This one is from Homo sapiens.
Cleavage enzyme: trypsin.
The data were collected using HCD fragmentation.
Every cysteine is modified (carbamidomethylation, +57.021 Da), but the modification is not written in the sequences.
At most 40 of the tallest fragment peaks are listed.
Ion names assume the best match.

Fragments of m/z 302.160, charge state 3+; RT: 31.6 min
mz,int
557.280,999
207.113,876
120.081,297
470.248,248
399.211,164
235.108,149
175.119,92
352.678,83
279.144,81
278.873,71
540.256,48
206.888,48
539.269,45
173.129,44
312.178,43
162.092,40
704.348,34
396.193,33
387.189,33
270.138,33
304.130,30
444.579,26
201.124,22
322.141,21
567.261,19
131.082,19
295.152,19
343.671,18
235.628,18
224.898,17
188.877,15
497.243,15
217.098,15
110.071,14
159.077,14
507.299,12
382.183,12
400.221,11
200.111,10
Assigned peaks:
- y1, 175.12
- y2, 312.18
- y3, 399.21
- y3^2, 200.11
- y4, 470.25
- y4^2, 235.63
- y5, 557.28
- y5^2, 279.14
- y6, 704.35
- y6^2, 352.68
- y7^2, 396.19
- b2, 201.12
- y2-17, 295.15
- y3-17, 382.18
- y5-18, 539.27
- y5-17, 540.26
- y5-18^2, 270.14
- y6-18^2, 343.67
- y7-18^2, 387.19
- a2, 173.13
- int SA-28, 131.08
- int SA, 159.08
- int SF-28, 207.11
- int SF-18, 217.10
- int SF, 235.11
- int SFS-18, 304.13
- int SFS, 322.14
- imm H, 110.07
- imm F, 120.08
Possible peptides: {"ISFSASHR": "near certain, 99%"}
Modifications: none
Chemical formula: C39H61N13O12
Calculated mass: 903.4563 Da
Cleavages seen: 7 of 7
Protein match: 6-pyruvoyl tetrahydrobiopterin synthase (PTS, Q03393)
Protein's organism: Homo sapiens
Residues the ladder does not order: none